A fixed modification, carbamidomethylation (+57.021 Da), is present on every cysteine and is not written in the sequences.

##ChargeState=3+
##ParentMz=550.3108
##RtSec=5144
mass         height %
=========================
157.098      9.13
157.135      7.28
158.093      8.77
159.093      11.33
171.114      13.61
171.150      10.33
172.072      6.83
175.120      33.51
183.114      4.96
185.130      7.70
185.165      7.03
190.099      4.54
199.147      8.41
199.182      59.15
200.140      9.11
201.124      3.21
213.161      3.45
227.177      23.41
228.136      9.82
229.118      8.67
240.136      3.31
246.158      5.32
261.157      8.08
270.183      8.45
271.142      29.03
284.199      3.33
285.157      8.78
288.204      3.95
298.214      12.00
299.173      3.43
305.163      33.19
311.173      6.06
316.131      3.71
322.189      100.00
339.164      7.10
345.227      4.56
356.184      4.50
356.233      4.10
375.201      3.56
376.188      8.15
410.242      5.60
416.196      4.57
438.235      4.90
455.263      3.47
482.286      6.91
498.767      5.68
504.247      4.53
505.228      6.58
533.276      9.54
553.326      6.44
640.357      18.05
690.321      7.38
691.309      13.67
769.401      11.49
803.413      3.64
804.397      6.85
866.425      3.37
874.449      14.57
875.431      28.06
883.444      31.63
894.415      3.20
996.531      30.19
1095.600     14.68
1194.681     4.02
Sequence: VGNLAVVLNESAHVAR
Chance of being right: 99%
Elemental formula: C71H121N23O22
Calculated mass: 1647.9057 Da
Error: +3.0 ppm
Bond coverage: 13 of 15
Organism: Bombyx mori
Precursor neutral mass: 1647.911 Da
Order taken from the database: V1-G2, L4-A5
Fragment annotation:
| m/z | ion |
|---|---|
| 157.098 | b2 |
| 158.093 | y1-NH3 |
| 175.120 | y1 |
| 246.158 | y2 |
| 270.183 | internal AVV |
| 271.142 | b3 |
| 284.199 | internal LAV |
| 285.157 | internal GNL |
| 299.173 | internal NLA |
| 345.227 | y3 |
| 438.235 | b5-NH3 |
| 455.263 | b5 |
| 482.286 | y4 |
| 498.767 | y9^2 |
| 553.326 | y5 |
| 640.357 | y6 |
| 769.401 | y7 |
| 866.425 | y8-NH3 |
| 883.444 | y8 |
| 996.531 | y9 |
| 1095.600 | y10 |
Likely co-fragmented peptide: LIALWENNK, 2+, precursor 550.81. Ions: b2 227.177, y2 261.157, b3 298.214, y3 375.201, y4 504.247, y5 690.321, y6 803.413, y7 874.449

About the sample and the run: In terms of species, the sample is from Bombyx mori. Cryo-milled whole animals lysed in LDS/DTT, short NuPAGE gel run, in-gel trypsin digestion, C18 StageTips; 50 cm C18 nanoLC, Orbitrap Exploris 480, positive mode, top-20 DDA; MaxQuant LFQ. Experimental condition: material: whole animal; time: egg, freshly laid (white); stage: egg. The protease used was trypsin. These are HCD spectra acquired on Orbitrap Exploris 480.